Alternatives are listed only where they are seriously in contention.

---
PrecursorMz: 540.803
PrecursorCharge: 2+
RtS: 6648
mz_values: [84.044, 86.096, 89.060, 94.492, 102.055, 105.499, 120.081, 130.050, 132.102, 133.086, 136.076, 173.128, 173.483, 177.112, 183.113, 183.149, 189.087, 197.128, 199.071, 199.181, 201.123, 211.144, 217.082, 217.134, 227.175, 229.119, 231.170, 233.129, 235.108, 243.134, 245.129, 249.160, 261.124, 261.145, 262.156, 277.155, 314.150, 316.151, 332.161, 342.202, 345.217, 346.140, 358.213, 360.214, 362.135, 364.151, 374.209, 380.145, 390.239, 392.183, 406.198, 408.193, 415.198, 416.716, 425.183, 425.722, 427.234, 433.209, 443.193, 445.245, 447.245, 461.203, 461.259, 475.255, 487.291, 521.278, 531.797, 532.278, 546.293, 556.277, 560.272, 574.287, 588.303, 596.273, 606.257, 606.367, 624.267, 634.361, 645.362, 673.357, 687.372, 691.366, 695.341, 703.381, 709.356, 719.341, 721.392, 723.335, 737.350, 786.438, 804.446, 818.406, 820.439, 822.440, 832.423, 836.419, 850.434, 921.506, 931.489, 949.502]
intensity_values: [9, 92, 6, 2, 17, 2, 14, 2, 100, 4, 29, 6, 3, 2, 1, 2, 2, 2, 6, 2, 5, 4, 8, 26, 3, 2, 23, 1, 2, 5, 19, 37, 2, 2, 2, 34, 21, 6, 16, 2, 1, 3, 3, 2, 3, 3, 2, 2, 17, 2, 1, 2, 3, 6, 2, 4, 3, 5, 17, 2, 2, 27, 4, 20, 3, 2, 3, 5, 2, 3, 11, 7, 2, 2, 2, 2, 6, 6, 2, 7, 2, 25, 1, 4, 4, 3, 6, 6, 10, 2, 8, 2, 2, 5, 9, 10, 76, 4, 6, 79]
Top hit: YILPFSEVL
Match probability: 0.99
Elemental formula: C54H81N9O14 | Calculated monoisotopic mass: 1079.5903 Da | Intensity explained: 81% | Backbone bonds with an ion: 7 of 8 | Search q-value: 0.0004
Interpreted peaks: imm(E-18) = 84.044, imm(L/I) = 86.096, imm(E) = 102.055, imm(F) = 120.081, y1 = 132.102, imm(Y) = 136.076, internal LP-28 = 183.149, internal SE-28 = 189.087, internal SE-18 = 199.071, internal IL-28 = 199.181, internal EV-28 = 201.123, internal LP = 211.144, internal SE = 217.082, internal PF-28 = 217.134, internal IL = 227.175, internal EV = 229.119, y2 = 231.170, internal FS = 235.108, internal PF = 245.129, a2 = 249.160, b2 = 277.155, internal PFS-18 = 314.150, internal SEV = 316.151, internal PFS = 332.161, y3-18 = 342.202, internal FSE-18 = 346.140, internal LPF = 358.213, y3 = 360.214, internal FSE = 364.151, b3 = 390.239, internal LPFS = 445.245, y4 = 447.245, internal PFSE = 461.203, b4 = 487.291, prec-18^2+ = 531.797, internal PFSEV = 560.272, a5 = 606.367, b5 = 634.361, y6-18 = 673.357, y6 = 691.366, b6-18 = 703.381, b6 = 721.392, y7-18 = 786.438, y7 = 804.446, a7 = 822.440, b7-18 = 832.423, b7 = 850.434, a8 = 921.506, b8-18 = 931.489, b8 = 949.502

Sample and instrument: Species of origin: Homo sapiens. Recorded for this sample: run type: fraction series; strain: SK-N-MC expressing HLA-A*02:01; material: cells; health: Ewing sarcoma; treatment: interferon gamma; dose: 100 IU/mL; time: 24 h; extract: HLA class I peptides (bb7.2 immunoprecipitation); fraction: 6. Prep note: protease digestion skipped. MS/MS on Orbitrap Fusion, fragmentation by HCD.